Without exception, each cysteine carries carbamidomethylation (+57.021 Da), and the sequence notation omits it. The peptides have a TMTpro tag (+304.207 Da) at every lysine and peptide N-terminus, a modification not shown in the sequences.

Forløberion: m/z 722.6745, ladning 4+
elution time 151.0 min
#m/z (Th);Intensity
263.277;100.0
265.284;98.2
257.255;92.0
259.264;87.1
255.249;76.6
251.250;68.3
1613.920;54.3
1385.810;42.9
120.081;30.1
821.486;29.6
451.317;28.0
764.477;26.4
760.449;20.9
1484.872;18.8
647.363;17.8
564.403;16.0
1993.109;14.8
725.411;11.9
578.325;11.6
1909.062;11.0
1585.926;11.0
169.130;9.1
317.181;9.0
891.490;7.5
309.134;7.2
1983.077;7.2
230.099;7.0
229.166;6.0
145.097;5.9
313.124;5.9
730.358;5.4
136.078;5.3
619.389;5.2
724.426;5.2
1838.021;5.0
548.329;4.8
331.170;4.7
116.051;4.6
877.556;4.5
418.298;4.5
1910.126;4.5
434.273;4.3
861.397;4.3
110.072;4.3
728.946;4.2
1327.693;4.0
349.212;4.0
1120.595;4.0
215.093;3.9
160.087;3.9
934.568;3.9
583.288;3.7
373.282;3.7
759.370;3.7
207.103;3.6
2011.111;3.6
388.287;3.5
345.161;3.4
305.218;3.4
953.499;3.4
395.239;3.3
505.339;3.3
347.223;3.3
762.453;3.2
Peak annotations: b8 (1613.920); b6 (1385.810); Imm-F (120.081); y1 (451.317); y4 (764.477); b7 (1484.872); y2 (564.403); b12-H2O (1993.109); b3 (725.411); b2 (578.325); a8 (1585.926); y5 (877.556); b1 (418.298); b12 (2011.111); b5 (953.499); y3++ (347.223)
Peptide call: LCFLDKVEPQATIAEIK 99%
Modifications: only the fixed ones; Theoretical neutral mass: 2886.6710 Da; Cleavages seen: 12 of 16; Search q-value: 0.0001; Observed mass: 2886.669 Da
Likely also present: ENVIMTQILPCIK [z=3] - b3 (647.363); y3 (724.426); b4 (760.449); y4 (821.486); b5 (891.490); y5 (934.568); b7 (1120.595)

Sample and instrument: The sample was sourced from Cricetulus griseus. Conditions of this sample: run type: fraction series; strain: CHO-K1 GS; material: cells; extract: tryptic peptides, high pH reversed-phase fraction; fraction: fraction 4. Digestion was done with trypsin. MS used: timsTOF Pro.